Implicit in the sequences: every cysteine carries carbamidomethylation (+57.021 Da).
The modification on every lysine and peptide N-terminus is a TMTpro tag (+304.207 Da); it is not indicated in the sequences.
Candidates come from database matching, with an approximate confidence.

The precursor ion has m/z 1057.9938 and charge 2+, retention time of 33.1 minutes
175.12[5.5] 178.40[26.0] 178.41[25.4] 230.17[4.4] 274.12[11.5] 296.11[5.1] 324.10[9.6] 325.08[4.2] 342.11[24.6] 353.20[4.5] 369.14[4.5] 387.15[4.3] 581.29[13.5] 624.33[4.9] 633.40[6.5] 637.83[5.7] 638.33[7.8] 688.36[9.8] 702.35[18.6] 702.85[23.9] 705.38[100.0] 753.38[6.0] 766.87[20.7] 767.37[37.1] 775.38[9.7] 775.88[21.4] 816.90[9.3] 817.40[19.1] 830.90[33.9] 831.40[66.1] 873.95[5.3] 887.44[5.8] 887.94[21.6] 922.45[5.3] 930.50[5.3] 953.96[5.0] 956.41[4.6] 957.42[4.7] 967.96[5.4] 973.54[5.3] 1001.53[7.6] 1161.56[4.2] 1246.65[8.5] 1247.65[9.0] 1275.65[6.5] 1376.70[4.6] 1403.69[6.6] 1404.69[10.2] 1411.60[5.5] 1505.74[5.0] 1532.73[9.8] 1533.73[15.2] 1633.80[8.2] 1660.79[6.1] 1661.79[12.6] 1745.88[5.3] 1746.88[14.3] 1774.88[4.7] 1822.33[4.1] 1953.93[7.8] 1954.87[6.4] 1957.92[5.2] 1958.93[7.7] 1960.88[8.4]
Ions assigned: y2-H2O (324.10); y2 (342.11); int. EEQ-H2O (369.14); int. EEQ (387.15); b7^2+ (581.29); b8^2+ (637.83); b8^2+ iso1 (638.33); b3-NH3 (688.36); b9^2+ (702.35); b9^2+ iso1 (702.85); b3 (705.38); b10^2+ (766.87); b10^2+ iso1 (767.37); b11^2+ (830.90); b11^2+ iso1 (831.40); b12^2+ (887.44); b5 (930.50); a6 (973.54); b6 (1001.53); b7 (1161.56); b9 (1403.69); b9 iso1 (1404.69); b10 (1532.73); b10 iso1 (1533.73); b11 (1660.79)
Likeliest peptide: REDPQACIEEQLCY
P(correct): 99%
Monoisotopic mass: 2113.9733 Da; Cleavages seen: 9 of 13; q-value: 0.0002; Protein's organism: Homo sapiens; Neutral mass: 2113.973 Da; Peptide ends: one end was not made by the enzyme; Order not fixed by the main ion series: R1-D3, P4-Q5, C13-Y14

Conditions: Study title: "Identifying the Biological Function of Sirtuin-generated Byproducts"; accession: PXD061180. The material is from Homo sapiens. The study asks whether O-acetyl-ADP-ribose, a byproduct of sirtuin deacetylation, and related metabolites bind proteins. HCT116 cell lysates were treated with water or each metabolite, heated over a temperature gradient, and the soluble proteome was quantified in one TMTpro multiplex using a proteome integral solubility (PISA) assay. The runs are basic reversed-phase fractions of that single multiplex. The sample: strain: HCT116; material: cell lysate; extract: soluble fraction after 48-58 °C heat gradient; multiplexed treatments: water control, O-acetyl-ADP-ribose, ADP-ribose, nicotinamide, NAD, AMP (1 mM each). Enzymatic digestion was performed using trypsin. The mass spectrometer used was Orbitrap Fusion Lumos, with HCD as the fragmentation method.